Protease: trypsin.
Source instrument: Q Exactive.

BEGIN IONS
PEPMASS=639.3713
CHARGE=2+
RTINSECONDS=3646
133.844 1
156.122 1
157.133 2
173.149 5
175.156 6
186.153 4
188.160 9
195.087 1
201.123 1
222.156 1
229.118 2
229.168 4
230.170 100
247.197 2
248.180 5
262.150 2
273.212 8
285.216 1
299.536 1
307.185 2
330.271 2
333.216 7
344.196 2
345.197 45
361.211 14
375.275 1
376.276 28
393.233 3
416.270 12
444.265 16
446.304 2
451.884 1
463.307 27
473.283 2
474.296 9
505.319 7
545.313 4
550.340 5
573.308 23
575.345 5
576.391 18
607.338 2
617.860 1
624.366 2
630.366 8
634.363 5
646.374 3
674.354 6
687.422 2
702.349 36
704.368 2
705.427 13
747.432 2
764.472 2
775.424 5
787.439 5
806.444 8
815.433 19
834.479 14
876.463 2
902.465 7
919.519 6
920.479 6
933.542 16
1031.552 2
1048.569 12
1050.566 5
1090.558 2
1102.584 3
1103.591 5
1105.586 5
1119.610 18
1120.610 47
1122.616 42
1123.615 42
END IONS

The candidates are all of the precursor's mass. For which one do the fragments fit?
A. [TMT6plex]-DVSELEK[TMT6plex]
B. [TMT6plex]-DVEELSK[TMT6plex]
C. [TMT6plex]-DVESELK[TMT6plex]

B; [TMT6plex]-DVEELSK[TMT6plex]. Matched b and y ion counts: 8 for A, 12 for B and 8 for C.

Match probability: 99%
Peak labels:
230.170 → intact tag
345.197 → b1+
376.276 → y1+
416.270 → a2+
444.265 → b2+
463.307 → y2+
545.313 → a3+
573.308 → b3+
576.391 → y3+
630.366 → prec-H2O++
674.354 → a4+
687.422 → y4-H2O+
702.349 → b4+
705.427 → y4+
787.439 → a5+
815.433 → b5+
834.479 → y5+
902.465 → b6+
933.542 → y6+
Probably co-isolated: [TMT6plex]-MLTAEEK[TMT6plex] (2+), giving b2+ 474.296, y2+ 505.319, b3+ 575.345, y3+ 634.363, b5+ 775.424, y5+ 806.444